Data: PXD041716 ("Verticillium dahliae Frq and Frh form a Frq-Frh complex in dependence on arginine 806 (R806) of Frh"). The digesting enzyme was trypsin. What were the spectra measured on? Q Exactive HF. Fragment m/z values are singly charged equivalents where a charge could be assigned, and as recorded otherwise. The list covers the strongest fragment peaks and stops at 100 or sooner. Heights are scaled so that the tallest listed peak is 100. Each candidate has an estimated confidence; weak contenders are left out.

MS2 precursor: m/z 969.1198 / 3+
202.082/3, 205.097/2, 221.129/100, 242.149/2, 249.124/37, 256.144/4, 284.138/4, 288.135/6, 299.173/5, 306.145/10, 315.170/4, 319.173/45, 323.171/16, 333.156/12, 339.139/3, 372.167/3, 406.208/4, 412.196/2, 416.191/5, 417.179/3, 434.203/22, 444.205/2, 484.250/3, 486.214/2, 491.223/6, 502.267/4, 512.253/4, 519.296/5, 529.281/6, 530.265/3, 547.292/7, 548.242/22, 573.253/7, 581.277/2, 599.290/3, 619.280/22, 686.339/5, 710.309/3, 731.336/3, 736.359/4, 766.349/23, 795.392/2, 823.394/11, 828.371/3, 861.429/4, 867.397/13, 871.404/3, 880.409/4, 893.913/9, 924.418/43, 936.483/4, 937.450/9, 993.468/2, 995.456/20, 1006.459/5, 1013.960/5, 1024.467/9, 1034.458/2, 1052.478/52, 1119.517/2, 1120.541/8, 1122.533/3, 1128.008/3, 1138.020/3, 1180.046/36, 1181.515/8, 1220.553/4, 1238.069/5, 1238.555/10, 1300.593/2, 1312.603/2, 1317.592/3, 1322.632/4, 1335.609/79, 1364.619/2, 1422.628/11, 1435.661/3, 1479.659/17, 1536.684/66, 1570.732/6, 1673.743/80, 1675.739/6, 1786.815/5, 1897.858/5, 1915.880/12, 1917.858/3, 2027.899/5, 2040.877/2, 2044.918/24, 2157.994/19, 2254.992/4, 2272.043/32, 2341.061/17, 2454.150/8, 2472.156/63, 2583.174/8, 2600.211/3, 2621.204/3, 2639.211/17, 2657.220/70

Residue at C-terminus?
R = arginine.

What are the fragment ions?
- 319.17: y3 +GSR
- 491.22: y5 +GD
- 548.24: y6 +G
- 619.28: y7 +A
- 766.35: y8 +F
- 867.40: y9 +T
- 924.42: y10 +G
- 995.46: y11 +A
- 1052.48: y12 +G
- 1238.56: y13 +W
- 1335.61: y14 +P
- 1422.63: y15 +S
- 1479.66: y16 +G
- 1536.68: y17 +G
- 1673.74: y18 +H
- 1786.82: y19 +I
- 893.91: y19++
- 1915.88: y20 +E
- 2044.92: y21 +E
- 2157.99: y22 +L
- 2272.04: y23 +N
- 1180.05: y24++ +S
- 2600.21: y26 +QL
- 2657.22: y27 +G
- 249.12: b2 +TF
- 306.15: b3 +G
- 434.20: b4 +Q
- 547.29: b5 +L
- 2472.16: b25
- 1034.46: y12-H2O
- 1220.55: y13-H2O
- 1317.59: y14-H2O
- 828.37: y18-H2O++
- 1897.86: y20-H2O
- 2027.90: y21-NH3
- 1013.96: y21-H2O++
- 2254.99: y23-NH3
- 1128.01: y23-NH3++
- 2583.17: y26-NH3
- 2639.21: y27-H2O
- 288.14: b3-H2O
- 416.19: b4-H2O
- 417.18: b4-NH3
- 529.28: b5-H2O
- 530.27: b5-NH3
- 731.34: b7-NH3
- 2454.15: b25-H2O
- 221.13: a2
- 406.21: a4
- 519.30: a5
- 202.08: int SN
- 205.10: int FG
- 242.15: int QL
- 256.14: int PW-CO
- 284.14: int PW
- 299.17: int GQL
- 333.16: int FGQ
- 339.14: int HGGS
- 372.17: int WGAG
- 412.20: int PWGA

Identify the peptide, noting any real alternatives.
{"TFGQLSNLEEIHGGSPWGAGTFAGGDGSR": "99%"}

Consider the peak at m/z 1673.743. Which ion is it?
Peak m/z 1673.743 -> y18: the last 18 residues (HGGSPWGAGTFAGGDGSR), charge 1+.

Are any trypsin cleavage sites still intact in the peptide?
No, none.

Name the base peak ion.
m/z 221.129 is assigned as a2, that is, the first 2 residues (TF), charge 1+, minus CO.